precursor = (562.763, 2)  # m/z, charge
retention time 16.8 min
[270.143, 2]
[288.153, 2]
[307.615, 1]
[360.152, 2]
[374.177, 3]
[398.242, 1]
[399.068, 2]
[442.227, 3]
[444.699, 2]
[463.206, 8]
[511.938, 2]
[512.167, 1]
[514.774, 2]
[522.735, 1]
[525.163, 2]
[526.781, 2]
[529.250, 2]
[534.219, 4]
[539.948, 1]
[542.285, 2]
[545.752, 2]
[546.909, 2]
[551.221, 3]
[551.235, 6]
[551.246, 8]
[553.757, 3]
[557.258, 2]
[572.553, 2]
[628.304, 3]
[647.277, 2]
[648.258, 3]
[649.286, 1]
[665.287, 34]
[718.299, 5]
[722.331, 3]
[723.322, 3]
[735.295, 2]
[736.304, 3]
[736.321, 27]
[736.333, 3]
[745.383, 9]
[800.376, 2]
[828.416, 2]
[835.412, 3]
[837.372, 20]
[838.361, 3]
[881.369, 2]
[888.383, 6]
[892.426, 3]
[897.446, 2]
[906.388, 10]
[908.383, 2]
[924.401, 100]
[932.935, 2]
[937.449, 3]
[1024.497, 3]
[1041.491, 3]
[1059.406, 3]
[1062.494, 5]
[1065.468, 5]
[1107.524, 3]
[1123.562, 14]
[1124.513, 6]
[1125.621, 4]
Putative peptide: SISTANSSSDR - almost certain, 99%
PTMs: none | Elemental formula: C42H73N15O21 | Monoisotopic mass: 1123.5105 Da | From protein: Dihydrolipoamide acetyltransferase component of pyruvate dehydrogenase complex (D1632_10155, A0A3M7LB03) | Location: 236-246 | Species: Chryseobacterium nematophagum | Measured neutral mass: 1123.511 Da | Stretches of unproven order: S1-I2, S7-R11
Matched peaks:
mz,ion
270.143,b3-H2O
288.153,b3
360.152,y3-NH3
442.227,b5-H2O
534.219,y5-NH3
551.246,y5
553.757,parent-H2O²⁺
557.258,b6-NH3
647.277,y6-H2O
648.258,y6-NH3
665.287,y6
736.321,y7
837.372,y8
906.388,y9-H2O
924.401,y9
1124.513,parent

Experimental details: Taxonomy: Chryseobacterium nematophagum. Sample details: material: culture supernatant (secreted proteins); genotype: wild type; time: overnight culture; extract: TCA precipitation. Proteolytic enzyme: trypsin. Data acquired on timsTOF HT.